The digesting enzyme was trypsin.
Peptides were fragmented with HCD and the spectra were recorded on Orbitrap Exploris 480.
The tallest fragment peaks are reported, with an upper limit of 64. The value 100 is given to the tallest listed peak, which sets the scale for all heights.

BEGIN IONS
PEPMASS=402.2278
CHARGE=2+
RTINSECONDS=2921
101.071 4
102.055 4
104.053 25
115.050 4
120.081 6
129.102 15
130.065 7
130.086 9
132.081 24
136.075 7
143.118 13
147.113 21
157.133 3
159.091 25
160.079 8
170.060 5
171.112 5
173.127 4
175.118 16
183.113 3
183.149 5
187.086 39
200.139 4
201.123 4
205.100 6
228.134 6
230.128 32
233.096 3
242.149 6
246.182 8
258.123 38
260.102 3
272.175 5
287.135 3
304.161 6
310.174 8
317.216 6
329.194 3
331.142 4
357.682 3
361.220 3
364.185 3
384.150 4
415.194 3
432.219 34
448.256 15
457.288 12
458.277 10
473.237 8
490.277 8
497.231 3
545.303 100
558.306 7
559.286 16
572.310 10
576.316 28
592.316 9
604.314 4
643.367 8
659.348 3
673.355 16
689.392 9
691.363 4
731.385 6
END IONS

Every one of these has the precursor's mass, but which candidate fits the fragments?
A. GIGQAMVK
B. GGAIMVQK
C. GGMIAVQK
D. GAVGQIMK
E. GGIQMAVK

Option E, GGIQMAVK.

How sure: almost certain
What each peak is:
* 101.07 = Imm-Q
* 104.05 = Imm-M
* 115.05 = b2+
* 129.10 = y1-H2O+
* 130.09 = y1-NH3+
* 147.11 = y1+
* 200.14 = a3+
* 228.13 = b3+
* 246.18 = y2+
* 317.22 = y3+
* 331.14 = internal QMA
* 448.26 = y4+
* 559.29 = y5-NH3+
* 576.32 = y5+
* 689.39 = y6+